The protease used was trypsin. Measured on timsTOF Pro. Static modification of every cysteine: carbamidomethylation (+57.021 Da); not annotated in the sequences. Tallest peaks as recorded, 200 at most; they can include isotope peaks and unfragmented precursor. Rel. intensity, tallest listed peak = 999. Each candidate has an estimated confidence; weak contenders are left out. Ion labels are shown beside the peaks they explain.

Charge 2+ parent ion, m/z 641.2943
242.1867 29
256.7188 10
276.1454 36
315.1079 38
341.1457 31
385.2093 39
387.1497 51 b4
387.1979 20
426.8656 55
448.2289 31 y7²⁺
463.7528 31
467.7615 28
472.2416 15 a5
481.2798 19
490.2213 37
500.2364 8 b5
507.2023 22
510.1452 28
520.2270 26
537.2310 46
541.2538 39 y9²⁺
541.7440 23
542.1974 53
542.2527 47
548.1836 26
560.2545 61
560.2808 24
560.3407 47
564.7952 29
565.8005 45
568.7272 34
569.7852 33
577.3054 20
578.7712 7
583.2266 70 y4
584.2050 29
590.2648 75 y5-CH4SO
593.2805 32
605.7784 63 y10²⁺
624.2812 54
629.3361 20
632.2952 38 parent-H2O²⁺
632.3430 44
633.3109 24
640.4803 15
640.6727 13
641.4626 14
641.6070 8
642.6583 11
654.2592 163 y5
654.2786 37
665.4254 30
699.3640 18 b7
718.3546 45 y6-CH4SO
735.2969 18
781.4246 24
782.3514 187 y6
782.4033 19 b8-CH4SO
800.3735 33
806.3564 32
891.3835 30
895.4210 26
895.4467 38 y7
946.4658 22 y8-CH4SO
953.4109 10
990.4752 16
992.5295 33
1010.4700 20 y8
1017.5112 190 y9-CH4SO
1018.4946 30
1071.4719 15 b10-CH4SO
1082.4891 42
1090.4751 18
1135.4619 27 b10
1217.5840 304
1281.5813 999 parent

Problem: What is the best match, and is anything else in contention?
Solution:
1) AEADLKAM[+15.9949]CEK, 99%

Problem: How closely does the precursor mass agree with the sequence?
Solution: 0.0 ppm, based on a calculated m/z of 641.2943.

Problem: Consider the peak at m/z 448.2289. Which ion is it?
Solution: The ion observed at m/z 448.2289 is y7²⁺. It represents the last 7 residues (LKAMCEK), charge 2+.